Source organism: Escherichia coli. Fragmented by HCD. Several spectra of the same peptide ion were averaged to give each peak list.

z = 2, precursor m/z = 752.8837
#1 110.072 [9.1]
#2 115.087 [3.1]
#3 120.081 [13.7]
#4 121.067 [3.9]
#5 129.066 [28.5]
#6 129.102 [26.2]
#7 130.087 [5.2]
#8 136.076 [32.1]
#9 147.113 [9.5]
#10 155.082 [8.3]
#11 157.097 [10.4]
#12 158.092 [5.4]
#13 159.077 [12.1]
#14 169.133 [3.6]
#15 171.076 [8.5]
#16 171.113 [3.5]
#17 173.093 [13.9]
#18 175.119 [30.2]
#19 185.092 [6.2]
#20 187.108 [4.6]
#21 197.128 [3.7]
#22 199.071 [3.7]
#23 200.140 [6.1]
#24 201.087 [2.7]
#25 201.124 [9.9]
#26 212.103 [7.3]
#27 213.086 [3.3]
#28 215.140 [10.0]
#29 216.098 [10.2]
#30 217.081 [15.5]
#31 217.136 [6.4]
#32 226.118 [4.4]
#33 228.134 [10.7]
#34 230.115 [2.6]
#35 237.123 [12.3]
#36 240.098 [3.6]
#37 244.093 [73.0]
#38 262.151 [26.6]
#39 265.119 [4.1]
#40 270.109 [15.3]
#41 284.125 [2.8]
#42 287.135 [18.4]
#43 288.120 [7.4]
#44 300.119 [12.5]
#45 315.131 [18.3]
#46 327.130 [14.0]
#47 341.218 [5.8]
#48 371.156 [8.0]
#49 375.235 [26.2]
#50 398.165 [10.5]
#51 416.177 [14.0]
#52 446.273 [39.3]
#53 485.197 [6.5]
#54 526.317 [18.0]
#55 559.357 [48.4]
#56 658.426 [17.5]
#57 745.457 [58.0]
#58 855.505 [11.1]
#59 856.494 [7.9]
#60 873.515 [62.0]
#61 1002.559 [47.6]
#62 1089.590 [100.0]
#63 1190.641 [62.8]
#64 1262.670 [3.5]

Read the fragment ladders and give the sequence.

Precursor m/z 752.8837 at 2+ works out to 1503.753 Da neutral mass.

y ions: C-terminus first, starting mass water plus a proton (19.018):
y1 175.119: +156.101 = R
y2 262.151: +87.032 = S
y3 375.235: +113.084 = L/I
y4 446.273: +71.038 = A
y5 559.357: +113.084 = L/I
y6 658.426: +99.069 = V
y7 745.457: +87.031 = S
y8 873.515: +128.058 = Q
y9 1002.559: +129.044 = E
y10 1089.590: +87.031 = S
y11 1190.641: +101.051 = T
Step from the final y ion to the whole peptide (MH+): 314.12 = a gap (could be Q + W, in either order)

b fragments, read from the N-terminus, starting with one proton (1.007):
b ion 129.066: +128.059 = a gap (could be Q, or A + G, in either order)
b ion 244.093: +115.027 = D
b ion 315.131: +71.038 = A
b ion 416.177: +101.046 = T

Combined: <gap 128.059>DATSEQSVLALSR. These steps give only the mass of each gap. Any L could be I.

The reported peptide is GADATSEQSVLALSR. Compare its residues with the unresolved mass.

The gap of 128.059 is GA, calculated 128.059.
The peptide's calculated mass is 1503.753 Da.

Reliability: 99%
Assigned peaks:
129.066 b2
155.082 AT-H2O internal
158.092 y1-NH3
173.093 AT internal
175.119 y1
187.108 SV internal
199.071 SE-H2O internal
201.124 LS internal
216.098 a3
217.081 SE internal
244.093 b3
262.151 y2
270.109 DAT-H2O internal
287.135 a4
288.120 DAT internal
315.131 b4
375.235 y3
398.165 b5-H2O
416.177 b5
446.273 y4
485.197 b6-H2O
559.357 y5
658.426 y6
745.457 y7
855.505 y8-H2O
856.494 y8-NH3
873.515 y8
1002.559 y9
1089.590 y10
1190.641 y11